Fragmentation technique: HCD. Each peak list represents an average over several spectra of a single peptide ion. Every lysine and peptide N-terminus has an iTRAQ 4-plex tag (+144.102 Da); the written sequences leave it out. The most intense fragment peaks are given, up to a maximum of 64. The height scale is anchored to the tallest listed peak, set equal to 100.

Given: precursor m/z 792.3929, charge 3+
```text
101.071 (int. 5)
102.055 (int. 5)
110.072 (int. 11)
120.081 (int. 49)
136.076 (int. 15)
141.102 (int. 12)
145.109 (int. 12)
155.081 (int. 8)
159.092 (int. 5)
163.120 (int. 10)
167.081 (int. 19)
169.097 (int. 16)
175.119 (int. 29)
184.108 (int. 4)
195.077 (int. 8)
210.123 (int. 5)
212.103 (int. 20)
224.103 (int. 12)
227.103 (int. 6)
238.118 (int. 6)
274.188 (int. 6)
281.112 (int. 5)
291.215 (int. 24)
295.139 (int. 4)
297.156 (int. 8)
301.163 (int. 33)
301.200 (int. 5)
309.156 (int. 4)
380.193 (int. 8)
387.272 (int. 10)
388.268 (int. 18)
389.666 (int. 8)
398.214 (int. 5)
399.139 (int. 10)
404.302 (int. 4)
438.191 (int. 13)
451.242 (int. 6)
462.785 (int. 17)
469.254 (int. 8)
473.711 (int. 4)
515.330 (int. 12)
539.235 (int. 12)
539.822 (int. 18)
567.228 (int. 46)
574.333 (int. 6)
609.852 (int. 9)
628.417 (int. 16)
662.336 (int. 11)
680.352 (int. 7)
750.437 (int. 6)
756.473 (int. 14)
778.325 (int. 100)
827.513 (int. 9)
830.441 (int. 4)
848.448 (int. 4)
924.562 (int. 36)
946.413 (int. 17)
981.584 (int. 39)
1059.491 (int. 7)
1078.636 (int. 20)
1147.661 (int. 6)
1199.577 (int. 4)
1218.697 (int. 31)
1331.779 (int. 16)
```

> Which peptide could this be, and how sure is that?
SS[Phospho]PAPNPALAS[Phospho]PGPAQLQLVR (confidence 90%); alternatively S[Phospho]SPAPNPALAS[Phospho]PGPAQLQLVR (confidence 10%)
Localization is not certain.

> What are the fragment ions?
778.325	b6
567.228	b4
981.584	y9
924.562	y8
301.163	b2-H3PO4
1218.697	y12-H3PO4
175.119	y1
212.103	internal PN
1078.636	y10
539.822	y10++
946.413	b8
462.785	y8++
1331.779	y13-H3PO4
169.097	internal PA
628.417	y5
756.473	y6
145.109	cleaved tag
141.102	internal PA-CO
539.235	a4
515.330	y4
387.272	y3
399.139	b2
609.852	y12-H3PO4++
827.513	y7
297.156	internal PAQ
469.254	b4-H3PO4
380.193	internal PAPN
155.081	internal PG
1059.491	b9
680.352	b6-H3PO4
274.188	y2
1147.661	y11-H3PO4
574.333	y11-H3PO4++
750.437	y15-H3PO4++
101.071	imm. Q
398.214	b3-H3PO4
309.156	internal PNP
184.108	internal PN-CO

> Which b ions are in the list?
b2, b4, b6, b8 and b9.

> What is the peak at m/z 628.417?
m/z 628.417 is assigned as y5, that is, the last 5 residues (LQLVR), charge 1+.

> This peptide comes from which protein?
KN motif and ankyrin repeat domain-containing protein 3 (Kank3, Q9Z1P7), residues 166 to 186.

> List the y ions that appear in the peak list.
y1, y2, y3, y4, y5, y6, y7, y8, y9 and y10.